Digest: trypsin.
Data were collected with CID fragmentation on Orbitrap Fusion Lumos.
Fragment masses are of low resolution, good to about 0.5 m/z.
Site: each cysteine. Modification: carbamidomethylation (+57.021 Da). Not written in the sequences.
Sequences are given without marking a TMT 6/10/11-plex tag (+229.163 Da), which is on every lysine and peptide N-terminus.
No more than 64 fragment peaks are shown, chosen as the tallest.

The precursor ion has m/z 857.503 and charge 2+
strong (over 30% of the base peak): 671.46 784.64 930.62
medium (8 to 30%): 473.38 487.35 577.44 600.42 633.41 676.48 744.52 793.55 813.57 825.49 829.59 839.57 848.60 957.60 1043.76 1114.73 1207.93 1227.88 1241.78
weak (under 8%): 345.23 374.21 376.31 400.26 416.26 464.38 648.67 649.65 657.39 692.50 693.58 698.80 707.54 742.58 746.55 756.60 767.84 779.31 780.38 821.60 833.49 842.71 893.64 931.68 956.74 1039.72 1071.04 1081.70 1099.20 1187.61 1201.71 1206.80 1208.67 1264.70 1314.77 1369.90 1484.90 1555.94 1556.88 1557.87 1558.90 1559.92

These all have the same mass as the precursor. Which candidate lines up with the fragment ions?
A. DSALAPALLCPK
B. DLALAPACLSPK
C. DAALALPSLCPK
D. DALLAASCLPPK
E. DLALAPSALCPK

DAALALPSLCPK, labeled C. b and y ions that find a matching peak: 10 for A, 6 for B, 19 for C, 9 for D and 8 for E.

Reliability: 99%
Assigned peaks: 345.23 = b1, 376.31 = y1, 416.26 = b2, 473.38 = y2, 487.35 = b3, 600.42 = b4, 633.41 = y3, 671.46 = b5, 676.48 = y11-H2O(2+), 746.55 = y4, 756.60 = a6, 784.64 = b6, 833.49 = y5, 848.60 = parent-H2O(2+), 930.62 = y6, 931.68 = y6 iso1, 1043.76 = y7, 1081.70 = b9, 1114.73 = y8, 1227.88 = y9, 1241.78 = b10, 1369.90 = y11